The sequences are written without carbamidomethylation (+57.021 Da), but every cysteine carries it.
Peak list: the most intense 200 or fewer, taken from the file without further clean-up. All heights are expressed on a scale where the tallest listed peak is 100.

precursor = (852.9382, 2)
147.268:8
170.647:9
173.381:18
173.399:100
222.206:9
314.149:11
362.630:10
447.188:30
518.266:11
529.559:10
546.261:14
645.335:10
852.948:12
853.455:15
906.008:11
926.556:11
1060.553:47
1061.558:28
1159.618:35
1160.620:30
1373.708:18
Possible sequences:
* PSFDVVSEIDIQEVK (0.90)
Formula: C76H121N17O27
Theoretical neutral mass: 1703.8618 Da
Precursor mass error: +0.0 ppm
Intensity explained: 50%
Backbone bonds with an ion: 4 of 14
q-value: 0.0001
Protein's organism: Ferrimicrobium acidiphilum
Precursor neutral mass: 1703.862 Da
Order not fixed by the main ion series: P1-F3, S7-K15
Marked peaks: 314.149 is b3-H2O, 447.188 is b4, 546.261 is b5, 645.335 is b6, 1060.553 is y9, 1061.558 is y9 M+1, 1159.618 is y10, 1160.620 is y10 M+1, 1373.708 is y12

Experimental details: The sample is from Ferrimicrobium acidiphilum DSM 19497. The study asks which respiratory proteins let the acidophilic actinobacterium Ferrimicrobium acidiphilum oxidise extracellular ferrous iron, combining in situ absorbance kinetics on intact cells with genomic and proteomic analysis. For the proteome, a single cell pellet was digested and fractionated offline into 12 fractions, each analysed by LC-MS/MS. Sample conditions: run type: fraction series; strain: DSM 19497; material: cells; fraction: basic reverse phase fraction 08. Digestion enzyme: trypsin. These are HCD spectra acquired on Orbitrap Fusion.